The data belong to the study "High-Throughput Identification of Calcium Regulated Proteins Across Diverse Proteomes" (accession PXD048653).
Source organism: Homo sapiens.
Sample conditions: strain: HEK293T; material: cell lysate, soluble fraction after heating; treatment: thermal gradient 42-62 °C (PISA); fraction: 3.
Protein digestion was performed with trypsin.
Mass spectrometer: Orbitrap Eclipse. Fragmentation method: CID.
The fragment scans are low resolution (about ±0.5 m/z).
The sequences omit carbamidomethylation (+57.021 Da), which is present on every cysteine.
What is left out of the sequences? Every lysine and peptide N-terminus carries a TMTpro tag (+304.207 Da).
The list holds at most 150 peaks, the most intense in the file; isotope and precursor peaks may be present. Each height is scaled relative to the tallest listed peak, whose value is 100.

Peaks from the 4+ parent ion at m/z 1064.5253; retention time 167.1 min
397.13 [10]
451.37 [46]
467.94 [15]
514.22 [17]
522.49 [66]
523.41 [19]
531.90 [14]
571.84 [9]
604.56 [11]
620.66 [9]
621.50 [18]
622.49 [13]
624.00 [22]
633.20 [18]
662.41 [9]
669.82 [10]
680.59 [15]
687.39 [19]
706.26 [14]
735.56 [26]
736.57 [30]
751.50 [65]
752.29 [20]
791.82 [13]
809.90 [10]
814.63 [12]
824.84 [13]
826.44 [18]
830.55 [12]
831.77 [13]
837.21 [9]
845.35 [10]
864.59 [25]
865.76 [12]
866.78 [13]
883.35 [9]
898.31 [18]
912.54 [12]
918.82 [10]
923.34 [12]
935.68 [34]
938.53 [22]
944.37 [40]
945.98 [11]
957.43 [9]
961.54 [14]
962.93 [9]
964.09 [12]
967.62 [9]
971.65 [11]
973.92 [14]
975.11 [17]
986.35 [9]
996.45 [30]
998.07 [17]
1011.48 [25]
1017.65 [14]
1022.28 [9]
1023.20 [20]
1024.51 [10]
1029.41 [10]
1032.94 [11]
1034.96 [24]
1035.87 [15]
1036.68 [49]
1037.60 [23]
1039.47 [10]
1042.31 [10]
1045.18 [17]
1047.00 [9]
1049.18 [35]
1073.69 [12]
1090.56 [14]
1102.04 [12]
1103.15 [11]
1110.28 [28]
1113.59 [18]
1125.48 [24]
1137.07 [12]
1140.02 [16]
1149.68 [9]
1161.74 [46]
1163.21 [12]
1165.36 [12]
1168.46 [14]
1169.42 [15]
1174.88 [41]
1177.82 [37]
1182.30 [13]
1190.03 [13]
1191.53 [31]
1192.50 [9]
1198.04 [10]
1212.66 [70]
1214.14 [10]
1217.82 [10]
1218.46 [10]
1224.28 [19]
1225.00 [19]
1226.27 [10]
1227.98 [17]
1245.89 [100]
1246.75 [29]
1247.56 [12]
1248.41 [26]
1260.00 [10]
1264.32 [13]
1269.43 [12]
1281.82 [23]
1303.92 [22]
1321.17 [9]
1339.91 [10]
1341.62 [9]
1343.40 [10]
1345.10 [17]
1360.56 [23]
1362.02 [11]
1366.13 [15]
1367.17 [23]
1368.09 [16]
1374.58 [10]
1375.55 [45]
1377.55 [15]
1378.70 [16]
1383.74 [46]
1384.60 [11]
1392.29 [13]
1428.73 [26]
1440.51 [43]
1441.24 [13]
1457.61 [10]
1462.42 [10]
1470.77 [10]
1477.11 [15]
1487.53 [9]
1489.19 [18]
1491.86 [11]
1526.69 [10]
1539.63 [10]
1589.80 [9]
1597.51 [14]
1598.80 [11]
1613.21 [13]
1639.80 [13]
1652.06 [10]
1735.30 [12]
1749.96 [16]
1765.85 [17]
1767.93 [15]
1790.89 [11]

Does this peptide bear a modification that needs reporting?
Yes, it is modified: oxidation on M4.

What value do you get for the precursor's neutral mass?
The neutral mass is 4254.072 Da, from (m/z − 1.00728) × 4.

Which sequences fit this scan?
IGEM(+15.99)PLTDSILCDGLTDAFHNCHMGITAENVAK [90%] / IGEMPLTDSILCDGLTDAFHNCHM(+15.99)GITAENVAK [10%]
The fragments leave the site open.

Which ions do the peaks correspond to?
451.37: y1; 522.49: y2; 523.41: y2 iso1; 621.50: y3; 735.56: y4; 751.50: b4; 830.55: b5-H2O; 864.59: y5; 865.76: y5 iso1; 935.68: y6; 961.54: b6; 1036.68: y7; 1037.60: y7 iso1; 1110.28: y17^2; 1149.68: y8 or a8; 1177.82: b8; 1212.66: b30^3; 1245.89: y20^2; 1597.51: y26^2